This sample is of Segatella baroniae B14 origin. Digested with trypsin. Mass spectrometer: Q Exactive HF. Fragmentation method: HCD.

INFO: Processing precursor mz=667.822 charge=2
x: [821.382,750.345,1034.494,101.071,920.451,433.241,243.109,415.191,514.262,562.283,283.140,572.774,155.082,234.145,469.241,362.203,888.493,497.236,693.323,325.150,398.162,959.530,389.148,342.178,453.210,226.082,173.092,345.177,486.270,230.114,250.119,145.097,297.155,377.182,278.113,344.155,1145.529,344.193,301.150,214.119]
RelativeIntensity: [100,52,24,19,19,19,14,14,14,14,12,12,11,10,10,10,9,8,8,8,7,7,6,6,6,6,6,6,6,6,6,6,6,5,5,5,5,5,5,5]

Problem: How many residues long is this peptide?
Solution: Length: 13 residues.

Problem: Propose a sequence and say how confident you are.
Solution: ATQNVAGMEAQSK, probability 0.99

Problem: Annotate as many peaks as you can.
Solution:
101.07  imm. Q
145.10  a2
155.08  b2-H2O
173.09  b2
214.12  internal-NV
230.11  internal-TQ
234.15  y2
243.11  internal-QN
283.14  b3-H2O
301.15  b3
342.18  internal-QNV
344.16  internal-TQN
344.19  y3-H2O
345.18  y3-NH3
362.20  y3
389.15  internal-AGME
398.16  b4-NH3
415.19  b4
433.24  y4
486.27  a5
497.24  b5-NH3
514.26  b5
562.28  y5
572.77  y11-H2O++
693.32  y6
750.35  y7
821.38  y8
920.45  y9
1034.49  y10
1145.53  y11-NH3

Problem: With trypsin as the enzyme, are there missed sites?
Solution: No, none.

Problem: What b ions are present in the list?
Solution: b2, b3, b4 and b5.

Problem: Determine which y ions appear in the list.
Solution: y2, y3, y4, y5, y6, y7, y8, y9 and y10.

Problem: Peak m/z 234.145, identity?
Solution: That peak, m/z 234.145, is y2: the last 2 residues (SK), charge 1+.